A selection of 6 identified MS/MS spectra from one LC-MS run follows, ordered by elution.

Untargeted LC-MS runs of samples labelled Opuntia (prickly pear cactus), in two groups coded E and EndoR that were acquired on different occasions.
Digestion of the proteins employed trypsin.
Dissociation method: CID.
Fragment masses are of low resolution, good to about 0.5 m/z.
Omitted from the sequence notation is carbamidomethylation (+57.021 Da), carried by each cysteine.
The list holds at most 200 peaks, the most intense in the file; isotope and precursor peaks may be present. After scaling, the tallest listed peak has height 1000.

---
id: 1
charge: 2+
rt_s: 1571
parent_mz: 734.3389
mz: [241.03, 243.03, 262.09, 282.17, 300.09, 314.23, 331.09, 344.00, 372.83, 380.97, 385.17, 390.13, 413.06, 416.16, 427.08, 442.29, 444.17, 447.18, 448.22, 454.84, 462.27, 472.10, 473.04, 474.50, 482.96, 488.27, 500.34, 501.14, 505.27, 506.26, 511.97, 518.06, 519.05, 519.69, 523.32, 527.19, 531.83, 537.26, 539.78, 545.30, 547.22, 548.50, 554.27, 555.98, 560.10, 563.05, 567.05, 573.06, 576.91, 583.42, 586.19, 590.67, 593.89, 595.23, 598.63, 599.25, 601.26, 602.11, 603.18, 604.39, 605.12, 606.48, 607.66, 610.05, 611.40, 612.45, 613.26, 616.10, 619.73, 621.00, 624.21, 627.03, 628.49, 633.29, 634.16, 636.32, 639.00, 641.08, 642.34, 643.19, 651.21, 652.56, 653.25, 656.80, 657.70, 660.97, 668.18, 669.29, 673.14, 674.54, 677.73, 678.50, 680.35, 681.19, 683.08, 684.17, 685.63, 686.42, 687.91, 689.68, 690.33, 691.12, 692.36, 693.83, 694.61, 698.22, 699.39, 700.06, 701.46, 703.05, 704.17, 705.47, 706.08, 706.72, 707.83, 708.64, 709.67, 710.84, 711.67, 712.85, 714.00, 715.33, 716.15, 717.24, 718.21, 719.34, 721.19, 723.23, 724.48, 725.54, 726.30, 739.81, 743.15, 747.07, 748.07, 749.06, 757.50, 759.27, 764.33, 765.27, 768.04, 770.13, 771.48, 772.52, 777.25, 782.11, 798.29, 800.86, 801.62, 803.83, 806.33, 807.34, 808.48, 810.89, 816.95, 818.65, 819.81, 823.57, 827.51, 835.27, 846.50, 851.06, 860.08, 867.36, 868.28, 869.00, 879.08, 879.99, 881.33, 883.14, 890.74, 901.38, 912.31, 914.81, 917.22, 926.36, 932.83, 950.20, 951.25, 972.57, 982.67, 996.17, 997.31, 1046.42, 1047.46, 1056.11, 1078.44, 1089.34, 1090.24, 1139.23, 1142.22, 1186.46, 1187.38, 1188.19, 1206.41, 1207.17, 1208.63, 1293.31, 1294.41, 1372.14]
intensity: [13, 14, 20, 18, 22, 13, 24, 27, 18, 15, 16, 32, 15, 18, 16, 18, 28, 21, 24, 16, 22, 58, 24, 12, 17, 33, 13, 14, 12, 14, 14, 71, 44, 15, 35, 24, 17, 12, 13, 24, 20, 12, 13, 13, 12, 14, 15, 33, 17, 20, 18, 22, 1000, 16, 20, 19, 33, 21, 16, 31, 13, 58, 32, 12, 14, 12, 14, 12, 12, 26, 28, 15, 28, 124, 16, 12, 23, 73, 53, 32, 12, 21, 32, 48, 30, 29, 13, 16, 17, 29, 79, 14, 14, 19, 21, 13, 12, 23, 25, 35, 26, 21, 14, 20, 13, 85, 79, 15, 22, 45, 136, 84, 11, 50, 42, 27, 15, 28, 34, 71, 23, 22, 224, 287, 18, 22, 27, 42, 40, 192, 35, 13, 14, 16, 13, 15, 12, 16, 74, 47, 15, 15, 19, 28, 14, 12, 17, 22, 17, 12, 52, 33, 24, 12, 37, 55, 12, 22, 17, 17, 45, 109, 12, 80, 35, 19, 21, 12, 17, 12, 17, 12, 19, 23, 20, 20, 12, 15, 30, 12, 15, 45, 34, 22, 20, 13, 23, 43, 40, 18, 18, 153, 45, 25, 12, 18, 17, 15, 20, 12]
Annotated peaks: y2 +SR = 262.09; y3 +Q = 390.13; y4 +Q = 518.06; y5 +D = 633.29; y6 +A = 704.17; y7 +Y = 867.36; b5 = 472.10; b6 +E = 601.26; b7 +Y = 764.33; b10 +ADQ = 1078.44; a5 = 444.17; p-H2O++ = 725.54; b5 13C = 473.04; y5 13C = 634.16; b7 13C = 765.27; y7 13C = 868.28
Sequence: ALASEEYADQQSR, probability 0.99
Backbone bonds with an ion: 7 of 12
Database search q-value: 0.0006
Neutral mass: 1466.663 Da
Order not shown by the fragments: A1-E5, S12-R13

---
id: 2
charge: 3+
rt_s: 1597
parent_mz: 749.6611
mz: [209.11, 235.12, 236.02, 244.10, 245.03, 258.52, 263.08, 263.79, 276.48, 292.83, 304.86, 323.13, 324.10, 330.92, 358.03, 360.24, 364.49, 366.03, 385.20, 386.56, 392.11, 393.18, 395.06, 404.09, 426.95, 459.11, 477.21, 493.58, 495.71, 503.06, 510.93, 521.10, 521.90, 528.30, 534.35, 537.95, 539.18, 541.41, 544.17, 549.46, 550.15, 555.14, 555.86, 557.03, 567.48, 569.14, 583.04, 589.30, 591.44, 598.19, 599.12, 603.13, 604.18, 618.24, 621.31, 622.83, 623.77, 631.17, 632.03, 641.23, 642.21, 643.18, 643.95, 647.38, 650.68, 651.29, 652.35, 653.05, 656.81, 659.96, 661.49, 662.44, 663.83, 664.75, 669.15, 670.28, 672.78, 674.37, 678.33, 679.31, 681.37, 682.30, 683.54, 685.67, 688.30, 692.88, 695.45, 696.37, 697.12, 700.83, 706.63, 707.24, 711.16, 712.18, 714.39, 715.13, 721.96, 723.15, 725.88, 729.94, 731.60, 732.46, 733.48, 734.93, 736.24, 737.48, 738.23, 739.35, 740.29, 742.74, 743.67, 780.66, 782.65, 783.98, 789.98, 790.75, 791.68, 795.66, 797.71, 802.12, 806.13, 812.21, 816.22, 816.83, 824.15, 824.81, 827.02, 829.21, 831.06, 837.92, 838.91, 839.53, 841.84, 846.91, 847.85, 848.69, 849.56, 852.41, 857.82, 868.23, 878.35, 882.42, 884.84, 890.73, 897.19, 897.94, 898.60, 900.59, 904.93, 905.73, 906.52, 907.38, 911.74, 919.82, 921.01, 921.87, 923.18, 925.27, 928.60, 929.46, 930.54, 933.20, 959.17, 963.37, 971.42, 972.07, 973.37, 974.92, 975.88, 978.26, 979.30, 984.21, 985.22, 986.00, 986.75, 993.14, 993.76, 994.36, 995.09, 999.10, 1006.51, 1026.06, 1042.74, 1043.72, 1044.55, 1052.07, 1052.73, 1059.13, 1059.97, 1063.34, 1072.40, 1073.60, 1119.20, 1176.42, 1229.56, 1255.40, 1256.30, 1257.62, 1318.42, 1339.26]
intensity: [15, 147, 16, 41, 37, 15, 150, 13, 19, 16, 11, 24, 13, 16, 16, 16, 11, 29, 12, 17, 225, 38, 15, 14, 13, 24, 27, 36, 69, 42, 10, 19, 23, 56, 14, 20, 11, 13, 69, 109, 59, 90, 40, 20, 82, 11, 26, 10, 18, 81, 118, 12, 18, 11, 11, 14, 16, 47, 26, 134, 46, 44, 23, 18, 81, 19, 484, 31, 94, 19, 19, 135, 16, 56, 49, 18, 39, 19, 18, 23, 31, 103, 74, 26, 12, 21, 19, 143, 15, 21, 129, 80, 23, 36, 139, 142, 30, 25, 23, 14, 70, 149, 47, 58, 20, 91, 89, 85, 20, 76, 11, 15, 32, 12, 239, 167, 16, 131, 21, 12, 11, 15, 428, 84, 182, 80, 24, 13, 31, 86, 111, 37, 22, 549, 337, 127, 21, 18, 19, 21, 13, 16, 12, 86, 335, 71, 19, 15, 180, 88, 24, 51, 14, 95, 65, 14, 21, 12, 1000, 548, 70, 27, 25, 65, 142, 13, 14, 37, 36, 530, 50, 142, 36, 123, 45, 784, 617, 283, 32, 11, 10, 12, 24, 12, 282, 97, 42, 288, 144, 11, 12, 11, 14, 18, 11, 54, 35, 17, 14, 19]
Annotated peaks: y9++ = 567.48; y11++ +TQ = 682.30; y13++ +SE = 789.98; y14++ +N = 846.91; y15++ +Y = 928.60; y16++ +E = 993.14; y16+++ = 662.44; b2 +DF = 263.08; b3 +E = 392.11; b4 +Y = 555.14; b5 +N = 669.15; y12-H2O++ = 737.48; y14-H2O++ = 837.92; b6-H2O = 738.23; a2 = 235.12; a5 = 641.23; b3 13C = 393.18; b5 13C = 670.28
Sequence: DFEYNSETQESQKQEQEK, probability 0.99
Backbone bonds with an ion: 6 of 17
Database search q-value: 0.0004
Neutral mass: 2245.961 Da
Order not shown by the fragments: D1-F2, S6-E7, T8-Q9, E10-K18

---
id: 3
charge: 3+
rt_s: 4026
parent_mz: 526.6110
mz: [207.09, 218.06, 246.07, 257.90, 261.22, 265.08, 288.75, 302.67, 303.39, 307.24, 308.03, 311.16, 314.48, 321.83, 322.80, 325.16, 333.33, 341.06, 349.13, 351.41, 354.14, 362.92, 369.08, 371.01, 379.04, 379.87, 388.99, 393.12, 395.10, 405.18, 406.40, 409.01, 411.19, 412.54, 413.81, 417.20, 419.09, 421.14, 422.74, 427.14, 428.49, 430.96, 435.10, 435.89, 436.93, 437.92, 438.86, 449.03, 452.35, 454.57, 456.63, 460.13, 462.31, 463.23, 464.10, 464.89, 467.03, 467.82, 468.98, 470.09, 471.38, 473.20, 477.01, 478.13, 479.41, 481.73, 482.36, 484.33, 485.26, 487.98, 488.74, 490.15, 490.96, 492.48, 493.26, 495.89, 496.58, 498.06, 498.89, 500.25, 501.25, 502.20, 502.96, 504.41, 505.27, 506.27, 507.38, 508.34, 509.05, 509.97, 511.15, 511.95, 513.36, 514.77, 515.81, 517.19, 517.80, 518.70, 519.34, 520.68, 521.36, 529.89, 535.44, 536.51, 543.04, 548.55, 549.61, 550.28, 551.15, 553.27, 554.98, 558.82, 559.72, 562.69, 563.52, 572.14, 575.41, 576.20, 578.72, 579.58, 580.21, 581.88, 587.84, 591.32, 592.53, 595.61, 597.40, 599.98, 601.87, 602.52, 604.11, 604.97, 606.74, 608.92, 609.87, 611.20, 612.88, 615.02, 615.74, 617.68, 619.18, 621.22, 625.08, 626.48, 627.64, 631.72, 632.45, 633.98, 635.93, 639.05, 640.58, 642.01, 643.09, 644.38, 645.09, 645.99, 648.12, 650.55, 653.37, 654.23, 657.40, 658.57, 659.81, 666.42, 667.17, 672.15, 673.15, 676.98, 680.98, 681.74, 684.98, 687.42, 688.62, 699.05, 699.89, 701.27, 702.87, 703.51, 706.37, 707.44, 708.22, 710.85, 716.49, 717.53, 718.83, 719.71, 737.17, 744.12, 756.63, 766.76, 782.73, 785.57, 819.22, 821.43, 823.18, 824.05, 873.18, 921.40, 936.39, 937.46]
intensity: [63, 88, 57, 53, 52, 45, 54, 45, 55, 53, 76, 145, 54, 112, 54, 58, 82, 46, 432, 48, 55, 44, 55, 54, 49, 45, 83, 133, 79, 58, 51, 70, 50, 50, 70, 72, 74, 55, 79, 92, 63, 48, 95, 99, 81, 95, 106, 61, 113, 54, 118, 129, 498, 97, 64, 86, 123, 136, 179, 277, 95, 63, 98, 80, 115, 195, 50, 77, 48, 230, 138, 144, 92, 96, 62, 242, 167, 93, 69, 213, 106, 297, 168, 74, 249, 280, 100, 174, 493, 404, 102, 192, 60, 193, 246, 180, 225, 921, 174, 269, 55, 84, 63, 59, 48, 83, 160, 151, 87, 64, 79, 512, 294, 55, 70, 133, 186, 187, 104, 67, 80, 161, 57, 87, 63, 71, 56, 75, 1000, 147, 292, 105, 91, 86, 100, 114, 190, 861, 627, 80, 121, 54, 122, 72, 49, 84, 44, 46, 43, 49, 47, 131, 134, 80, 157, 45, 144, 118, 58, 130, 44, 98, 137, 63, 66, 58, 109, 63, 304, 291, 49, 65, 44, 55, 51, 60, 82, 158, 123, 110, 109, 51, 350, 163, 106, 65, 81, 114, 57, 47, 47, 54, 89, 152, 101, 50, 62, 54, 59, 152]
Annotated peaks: y2 +AK = 218.06; y3 +M = 349.13; y4 +L = 462.31; y5 +I = 575.41; y6 +M = 706.37; y7 +D = 821.43; y8 +D = 936.39; y8++ = 468.98; b3 +RGP = 311.16; b9++ = 502.20; b10++ +I = 558.82; b11++ +L = 615.02; b12++ +M = 680.98; b13++ +A = 716.49; y4 13C = 463.23
Sequence: RGPFALDDMILMAK, probability 0.99
Backbone bonds with an ion: 9 of 13
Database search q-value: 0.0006
Neutral mass: 1576.811 Da
Order not shown by the fragments: R1-P3, F4-L6

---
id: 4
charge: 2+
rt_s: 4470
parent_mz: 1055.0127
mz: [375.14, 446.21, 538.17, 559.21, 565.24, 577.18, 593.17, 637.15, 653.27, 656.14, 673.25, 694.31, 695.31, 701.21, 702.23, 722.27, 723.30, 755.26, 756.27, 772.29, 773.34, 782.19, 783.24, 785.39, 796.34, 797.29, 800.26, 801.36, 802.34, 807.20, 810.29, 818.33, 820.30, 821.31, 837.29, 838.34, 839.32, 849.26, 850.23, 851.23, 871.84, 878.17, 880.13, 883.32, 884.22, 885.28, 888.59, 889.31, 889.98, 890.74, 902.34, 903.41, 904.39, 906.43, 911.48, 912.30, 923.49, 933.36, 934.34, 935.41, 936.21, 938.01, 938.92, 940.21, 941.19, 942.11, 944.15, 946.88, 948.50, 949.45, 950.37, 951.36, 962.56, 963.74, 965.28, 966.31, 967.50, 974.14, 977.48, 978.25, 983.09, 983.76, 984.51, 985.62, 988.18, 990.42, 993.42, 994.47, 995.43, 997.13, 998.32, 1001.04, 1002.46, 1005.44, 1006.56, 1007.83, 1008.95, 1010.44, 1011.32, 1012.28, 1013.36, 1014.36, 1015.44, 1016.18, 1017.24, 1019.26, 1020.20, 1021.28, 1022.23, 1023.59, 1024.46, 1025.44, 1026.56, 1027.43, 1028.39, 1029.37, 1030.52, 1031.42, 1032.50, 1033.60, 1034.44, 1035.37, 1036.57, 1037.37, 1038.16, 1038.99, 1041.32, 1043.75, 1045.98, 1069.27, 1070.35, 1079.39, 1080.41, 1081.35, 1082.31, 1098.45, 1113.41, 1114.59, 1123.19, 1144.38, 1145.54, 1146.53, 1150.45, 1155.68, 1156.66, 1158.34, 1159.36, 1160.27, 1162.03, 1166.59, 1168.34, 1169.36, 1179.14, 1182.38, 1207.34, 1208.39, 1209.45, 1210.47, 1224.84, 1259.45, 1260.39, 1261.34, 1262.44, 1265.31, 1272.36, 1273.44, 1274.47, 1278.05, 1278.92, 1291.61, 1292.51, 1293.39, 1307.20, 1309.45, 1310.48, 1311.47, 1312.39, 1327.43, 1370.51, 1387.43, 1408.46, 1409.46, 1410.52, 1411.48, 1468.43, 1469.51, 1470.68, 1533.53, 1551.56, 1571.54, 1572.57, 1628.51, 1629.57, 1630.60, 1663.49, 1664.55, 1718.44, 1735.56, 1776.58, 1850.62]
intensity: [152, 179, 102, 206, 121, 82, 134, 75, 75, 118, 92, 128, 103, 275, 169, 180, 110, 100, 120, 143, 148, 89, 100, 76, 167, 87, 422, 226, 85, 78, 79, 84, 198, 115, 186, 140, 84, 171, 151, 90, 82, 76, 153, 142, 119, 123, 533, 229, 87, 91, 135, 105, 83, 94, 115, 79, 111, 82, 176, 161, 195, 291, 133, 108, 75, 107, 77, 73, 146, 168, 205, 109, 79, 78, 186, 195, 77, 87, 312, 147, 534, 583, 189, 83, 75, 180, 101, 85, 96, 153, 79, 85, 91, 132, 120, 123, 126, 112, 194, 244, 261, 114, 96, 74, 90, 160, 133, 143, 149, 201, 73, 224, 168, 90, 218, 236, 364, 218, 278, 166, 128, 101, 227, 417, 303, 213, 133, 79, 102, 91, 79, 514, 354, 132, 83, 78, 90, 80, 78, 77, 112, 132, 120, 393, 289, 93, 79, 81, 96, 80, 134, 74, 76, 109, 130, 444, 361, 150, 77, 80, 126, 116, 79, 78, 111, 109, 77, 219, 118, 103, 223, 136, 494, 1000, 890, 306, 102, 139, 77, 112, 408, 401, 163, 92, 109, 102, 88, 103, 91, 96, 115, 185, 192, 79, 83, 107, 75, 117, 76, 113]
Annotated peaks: y3 +DLK = 375.14; y4 +A = 446.21; y5 +L = 559.21; y6 +Y = 722.27; y7 +D = 837.29; y8 +Q = 965.28; y9 +N = 1079.39; y10 +E = 1208.39; y11 +T = 1309.45; y12 +V = 1408.46; y13 +Y = 1571.54; y15++ +FG = 888.59; y16++ +V = 938.01; b5 = 538.17; b6 +Y = 701.21; b7 +V = 800.26; b10 +TEN = 1144.38; b11 +Q = 1272.36; b12 +D = 1387.43; y7-NH3 = 820.30; y11-NH3 = 1292.51; b7-H2O = 782.19; b8-H2O = 883.32; b12-NH3 = 1370.51; b13-NH3 = 1533.53; a6 = 673.25; a7 = 772.29; p-H2O++ = 1045.98; y6 13C = 723.30; b7 13C = 801.36; y7-NH3 13C = 821.31; y9 13C = 1080.41; y10 13C = 1209.45; b11 13C = 1273.44; y11-NH3 13C = 1293.39; y11 13C = 1310.48; y12 13C = 1409.46; y13 13C = 1572.57
Sequence: YAVFGYVTENQDYLADLK, probability 0.99
Backbone bonds with an ion: 13 of 17
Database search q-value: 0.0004
Neutral mass: 2108.011 Da
Order not shown by the fragments: Y1-A2, F4-G5, D16-K18

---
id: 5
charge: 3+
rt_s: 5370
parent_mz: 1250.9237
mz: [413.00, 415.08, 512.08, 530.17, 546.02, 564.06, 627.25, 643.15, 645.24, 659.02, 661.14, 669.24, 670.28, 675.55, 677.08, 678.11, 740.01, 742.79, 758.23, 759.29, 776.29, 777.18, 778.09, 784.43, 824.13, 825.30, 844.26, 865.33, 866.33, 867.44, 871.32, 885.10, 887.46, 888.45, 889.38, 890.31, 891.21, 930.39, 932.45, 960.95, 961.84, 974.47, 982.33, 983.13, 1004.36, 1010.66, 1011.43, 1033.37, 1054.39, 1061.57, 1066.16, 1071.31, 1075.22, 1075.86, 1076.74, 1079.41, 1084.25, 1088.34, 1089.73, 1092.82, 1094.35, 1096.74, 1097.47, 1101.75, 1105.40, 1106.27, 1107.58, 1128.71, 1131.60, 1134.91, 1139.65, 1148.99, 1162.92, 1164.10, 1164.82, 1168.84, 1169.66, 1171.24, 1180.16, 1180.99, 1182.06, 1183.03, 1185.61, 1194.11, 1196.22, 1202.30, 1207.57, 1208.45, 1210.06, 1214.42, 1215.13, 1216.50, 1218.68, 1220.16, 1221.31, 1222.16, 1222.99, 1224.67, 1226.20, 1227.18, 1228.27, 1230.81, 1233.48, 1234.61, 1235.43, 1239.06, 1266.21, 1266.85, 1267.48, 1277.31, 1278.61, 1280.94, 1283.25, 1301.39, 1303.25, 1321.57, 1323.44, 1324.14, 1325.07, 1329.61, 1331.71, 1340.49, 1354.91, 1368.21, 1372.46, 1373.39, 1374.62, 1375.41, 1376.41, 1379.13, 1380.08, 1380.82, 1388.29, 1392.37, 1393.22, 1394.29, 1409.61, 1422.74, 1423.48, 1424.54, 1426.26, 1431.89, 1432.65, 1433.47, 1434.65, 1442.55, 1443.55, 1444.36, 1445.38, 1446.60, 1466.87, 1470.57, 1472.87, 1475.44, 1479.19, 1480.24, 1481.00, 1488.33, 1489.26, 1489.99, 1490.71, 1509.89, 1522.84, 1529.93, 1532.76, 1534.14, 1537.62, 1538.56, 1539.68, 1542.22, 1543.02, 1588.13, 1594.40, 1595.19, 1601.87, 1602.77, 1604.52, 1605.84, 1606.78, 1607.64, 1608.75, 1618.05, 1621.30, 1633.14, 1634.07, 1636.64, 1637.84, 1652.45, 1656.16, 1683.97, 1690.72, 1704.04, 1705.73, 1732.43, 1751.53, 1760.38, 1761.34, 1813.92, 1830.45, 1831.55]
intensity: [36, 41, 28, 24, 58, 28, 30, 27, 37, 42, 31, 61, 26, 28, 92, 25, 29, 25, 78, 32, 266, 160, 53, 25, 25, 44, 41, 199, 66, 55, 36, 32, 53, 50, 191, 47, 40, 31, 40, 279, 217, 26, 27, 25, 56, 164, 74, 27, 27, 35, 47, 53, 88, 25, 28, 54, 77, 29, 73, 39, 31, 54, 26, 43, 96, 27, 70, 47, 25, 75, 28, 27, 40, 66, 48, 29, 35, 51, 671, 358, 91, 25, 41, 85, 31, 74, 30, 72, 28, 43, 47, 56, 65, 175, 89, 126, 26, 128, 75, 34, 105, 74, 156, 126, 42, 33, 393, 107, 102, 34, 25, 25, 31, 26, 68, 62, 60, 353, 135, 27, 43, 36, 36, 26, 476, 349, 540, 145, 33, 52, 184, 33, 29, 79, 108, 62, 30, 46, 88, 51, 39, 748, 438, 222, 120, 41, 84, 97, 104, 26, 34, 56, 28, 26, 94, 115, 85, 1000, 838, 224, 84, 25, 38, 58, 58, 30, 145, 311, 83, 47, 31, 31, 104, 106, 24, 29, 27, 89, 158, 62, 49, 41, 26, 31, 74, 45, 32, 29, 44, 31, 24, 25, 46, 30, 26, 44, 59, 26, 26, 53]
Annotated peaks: y17++ = 960.95; y18++ +V = 1010.66; y19++ +E = 1075.22; y21++ +PL = 1180.16; y23++ +GD = 1266.21; y24++ +D = 1324.14; y26++ +DT = 1431.89; y27++ +L = 1488.33; y28++ +V = 1537.62; y29++ +L = 1594.40; b5 = 564.06; b6 +L = 677.08; b7 +V = 776.29; b8 +L = 889.38; b9 +D = 1004.36; b10 +T = 1105.40; b15 = 1602.77; y27-H2O++ = 1479.19; y25++ or b13-H2O = 1374.62; b6 13C = 678.11; b7 13C = 777.18; b8 13C = 890.31; b10 13C = 1106.27
Sequence: DMDSDLVLDTDGDPLEVGSEYYIHAAM[Oxidation]LPQVIGR, probability 0.90
Backbone bonds with an ion: 11 of 33
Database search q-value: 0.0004
Neutral mass: 3749.749 Da
Order not shown by the fragments: D1-D5, G12-D13, P14-L15, G18-R34

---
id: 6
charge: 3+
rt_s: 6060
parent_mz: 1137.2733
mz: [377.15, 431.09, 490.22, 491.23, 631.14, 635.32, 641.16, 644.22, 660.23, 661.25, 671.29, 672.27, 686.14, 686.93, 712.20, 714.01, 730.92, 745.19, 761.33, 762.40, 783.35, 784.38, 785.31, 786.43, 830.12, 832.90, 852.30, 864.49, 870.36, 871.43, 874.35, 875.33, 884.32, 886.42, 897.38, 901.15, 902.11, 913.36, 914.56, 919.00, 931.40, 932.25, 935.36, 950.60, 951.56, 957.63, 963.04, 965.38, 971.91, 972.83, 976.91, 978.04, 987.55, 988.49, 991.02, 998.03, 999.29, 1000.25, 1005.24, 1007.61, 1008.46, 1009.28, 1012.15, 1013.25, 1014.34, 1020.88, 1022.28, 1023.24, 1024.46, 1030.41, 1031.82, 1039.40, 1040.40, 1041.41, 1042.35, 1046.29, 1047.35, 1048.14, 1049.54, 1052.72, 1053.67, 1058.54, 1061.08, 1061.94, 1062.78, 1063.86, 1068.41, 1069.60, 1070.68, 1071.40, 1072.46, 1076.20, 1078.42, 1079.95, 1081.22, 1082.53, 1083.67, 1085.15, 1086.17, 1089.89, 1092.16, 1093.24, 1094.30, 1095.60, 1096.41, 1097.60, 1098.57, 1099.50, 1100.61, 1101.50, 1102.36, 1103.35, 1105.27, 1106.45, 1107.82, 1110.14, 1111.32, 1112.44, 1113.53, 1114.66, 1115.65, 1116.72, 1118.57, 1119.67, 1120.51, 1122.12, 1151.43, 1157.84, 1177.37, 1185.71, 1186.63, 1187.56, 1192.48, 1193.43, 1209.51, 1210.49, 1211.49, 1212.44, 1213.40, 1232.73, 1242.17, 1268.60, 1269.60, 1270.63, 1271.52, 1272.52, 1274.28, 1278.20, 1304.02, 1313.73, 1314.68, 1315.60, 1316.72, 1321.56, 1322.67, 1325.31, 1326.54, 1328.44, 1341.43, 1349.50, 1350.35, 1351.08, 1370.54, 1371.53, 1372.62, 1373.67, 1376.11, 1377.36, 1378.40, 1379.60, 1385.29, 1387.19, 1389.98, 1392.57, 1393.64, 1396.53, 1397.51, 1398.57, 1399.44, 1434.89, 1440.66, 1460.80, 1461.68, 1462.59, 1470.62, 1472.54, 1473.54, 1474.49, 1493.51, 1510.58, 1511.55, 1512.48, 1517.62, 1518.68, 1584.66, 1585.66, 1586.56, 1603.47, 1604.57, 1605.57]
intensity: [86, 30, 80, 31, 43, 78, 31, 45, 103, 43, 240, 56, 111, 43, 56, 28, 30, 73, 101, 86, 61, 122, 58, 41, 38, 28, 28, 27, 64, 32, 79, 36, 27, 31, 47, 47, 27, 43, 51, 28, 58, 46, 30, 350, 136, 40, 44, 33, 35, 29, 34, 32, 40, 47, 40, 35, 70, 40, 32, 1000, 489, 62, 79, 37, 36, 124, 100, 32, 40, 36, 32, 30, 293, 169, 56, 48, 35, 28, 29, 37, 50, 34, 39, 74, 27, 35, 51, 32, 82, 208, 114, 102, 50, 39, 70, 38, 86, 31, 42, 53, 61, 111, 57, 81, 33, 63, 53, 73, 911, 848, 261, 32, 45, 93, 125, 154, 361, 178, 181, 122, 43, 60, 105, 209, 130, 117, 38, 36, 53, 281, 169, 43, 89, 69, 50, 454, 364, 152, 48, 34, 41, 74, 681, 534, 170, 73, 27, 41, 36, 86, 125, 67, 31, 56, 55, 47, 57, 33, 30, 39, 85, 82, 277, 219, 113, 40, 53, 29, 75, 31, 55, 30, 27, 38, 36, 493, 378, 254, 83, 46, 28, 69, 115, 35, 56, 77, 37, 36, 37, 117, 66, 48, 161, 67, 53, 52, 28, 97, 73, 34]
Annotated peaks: y3 +TEK = 377.15; y4 +I = 490.22; y6 +GI = 660.23; y7 +T = 761.33; y8 +I = 874.35; y9 +L = 987.55; y10 +N = 1101.50; y12 +PA = 1269.60; y13 +T = 1370.54; y15 +DV = 1584.66; y18++ +PAF = 950.60; y19++ +N = 1007.61; y20++ +W = 1100.61; y22++ +AV = 1185.71; b7 = 641.16; b8 +A = 712.20; b9 +A = 783.35; b10 +S = 870.36; b12 +GI = 1040.40; b13 +A = 1111.32; b14 +V = 1210.49; b15 +W = 1396.53; b16 +N = 1510.58; b21++ = 1020.88; b22++ +T = 1071.40; b23++ +P = 1119.67; b14-H2O = 1192.48; y4 13C = 491.23; y6 13C = 661.25; b10 13C = 871.43; y8 13C = 875.33; b12 13C = 1041.41; y10 13C = 1102.36; b13 13C = 1112.44; b14-H2O 13C = 1193.43; b14 13C = 1211.49; y13 13C = 1371.53; b15 13C = 1397.51; b16 13C = 1511.55; y15 13C = 1585.66
Sequence: GGLGEQVAASGIAVWNPAFDVTPANLITGIITEK, probability 0.99
Backbone bonds with an ion: 20 of 33
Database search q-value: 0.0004
Neutral mass: 3408.798 Da
Order not shown by the fragments: G1-V7, G11-I12, P17-F19, D20-V21, G29-I30, T32-K34